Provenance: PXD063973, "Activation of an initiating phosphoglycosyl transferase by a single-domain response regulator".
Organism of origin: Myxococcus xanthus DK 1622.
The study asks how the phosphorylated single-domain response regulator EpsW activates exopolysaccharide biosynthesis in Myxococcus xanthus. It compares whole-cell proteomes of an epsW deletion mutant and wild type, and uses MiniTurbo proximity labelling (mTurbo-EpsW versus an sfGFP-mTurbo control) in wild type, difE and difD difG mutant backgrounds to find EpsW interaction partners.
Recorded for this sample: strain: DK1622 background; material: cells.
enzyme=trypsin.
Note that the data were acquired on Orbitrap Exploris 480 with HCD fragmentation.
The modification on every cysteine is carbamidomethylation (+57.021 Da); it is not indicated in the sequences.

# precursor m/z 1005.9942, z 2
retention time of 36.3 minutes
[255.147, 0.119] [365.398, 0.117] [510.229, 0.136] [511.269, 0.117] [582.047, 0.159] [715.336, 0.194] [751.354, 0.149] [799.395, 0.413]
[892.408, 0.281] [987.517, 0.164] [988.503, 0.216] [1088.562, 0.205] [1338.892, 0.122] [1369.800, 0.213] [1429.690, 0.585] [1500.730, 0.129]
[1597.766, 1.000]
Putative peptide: AGVWPAPDEPVWEMSLAR
Confidence: tentative, 60%
Neutral mass: 2009.974 Da
Fragment assignments: {"y9": 1088.562, "y12": 1429.690, "y12 2+": 715.336, "y13": 1500.730, "y14": 1597.766, "y14 2+": 799.395, "b5": 511.269}